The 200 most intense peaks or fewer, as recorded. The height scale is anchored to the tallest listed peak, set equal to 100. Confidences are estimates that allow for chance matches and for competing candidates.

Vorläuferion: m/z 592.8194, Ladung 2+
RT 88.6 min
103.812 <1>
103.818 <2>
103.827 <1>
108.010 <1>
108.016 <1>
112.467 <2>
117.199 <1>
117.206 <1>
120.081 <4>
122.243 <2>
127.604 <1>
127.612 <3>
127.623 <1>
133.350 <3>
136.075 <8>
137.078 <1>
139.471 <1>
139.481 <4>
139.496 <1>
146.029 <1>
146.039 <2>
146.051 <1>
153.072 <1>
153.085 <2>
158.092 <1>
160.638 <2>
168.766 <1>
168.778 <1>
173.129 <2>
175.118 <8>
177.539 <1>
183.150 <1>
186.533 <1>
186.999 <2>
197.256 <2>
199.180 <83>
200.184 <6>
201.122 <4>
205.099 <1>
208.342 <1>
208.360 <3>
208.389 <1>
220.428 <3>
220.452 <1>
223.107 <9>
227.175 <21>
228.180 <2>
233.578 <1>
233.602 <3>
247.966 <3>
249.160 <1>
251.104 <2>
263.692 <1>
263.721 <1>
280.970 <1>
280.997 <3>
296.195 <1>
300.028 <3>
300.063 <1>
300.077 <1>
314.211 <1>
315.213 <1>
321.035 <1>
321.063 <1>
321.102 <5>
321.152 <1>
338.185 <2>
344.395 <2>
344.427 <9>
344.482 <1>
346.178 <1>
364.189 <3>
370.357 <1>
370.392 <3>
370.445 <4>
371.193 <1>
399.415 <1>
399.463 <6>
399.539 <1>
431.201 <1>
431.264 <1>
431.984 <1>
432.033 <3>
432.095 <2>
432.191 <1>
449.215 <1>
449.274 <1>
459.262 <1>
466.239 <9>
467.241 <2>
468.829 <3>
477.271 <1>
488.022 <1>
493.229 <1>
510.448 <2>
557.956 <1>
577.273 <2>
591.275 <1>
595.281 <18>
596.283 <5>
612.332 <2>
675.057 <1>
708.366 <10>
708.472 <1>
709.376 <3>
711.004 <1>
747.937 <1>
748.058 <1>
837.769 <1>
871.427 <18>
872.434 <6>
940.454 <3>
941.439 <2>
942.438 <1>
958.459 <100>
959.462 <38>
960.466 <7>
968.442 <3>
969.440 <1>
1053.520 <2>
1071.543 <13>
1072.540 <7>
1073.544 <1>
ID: ILSYLEQYR [0.99]
PTMs: none; Molecular formula: C55H85N13O16; Theoretical neutral mass: 1183.6237 Da; Matched intensity: 74%; Bonds covered: 8 of 8; Protein match: Primer terminal protein (3, P03681); Location: 247-255; Precursor neutral mass: 1183.624 Da; Order taken from the database: none
Marked peaks: immonium Y 136.075, immonium Y 13C 137.078, y1-NH3 158.092, LS-CO internal 173.129, y1 175.118, a2 199.180, a2 13C 200.184, LS internal 201.122, SY-CO internal 223.107, b2 227.175, b2 13C 228.180, SY internal 251.104, b3-H2O 296.195, y2-NH3 321.152, y2 338.185, LEQ internal 371.193, y3-NH3 449.215, a4 449.274, b4-H2O 459.262, y3 466.239, y3 13C 467.241, b4 477.271, SYLE internal 493.229, y4-H2O 577.273, y4 595.281, y4 13C 596.283, y5 708.366, y5 13C 709.376, y6 871.427, y6 13C 872.434, y7-H2O 940.454, y7-NH3 941.439, y7-NH3 13C 942.438, y7 958.459, y7 13C 959.462, y7 13C2 960.466, y8 1071.543, y8 13C 1072.540, y8 13C2 1073.544

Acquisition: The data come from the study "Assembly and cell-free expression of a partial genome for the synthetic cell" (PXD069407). Conditions of this sample: material: cell-free expression reaction (PURE system); time: 16 h at 37 °C; extract: tryptic digest. Digestion enzyme: trypsin. The mass spectrometer used for acquisition was Q Exactive.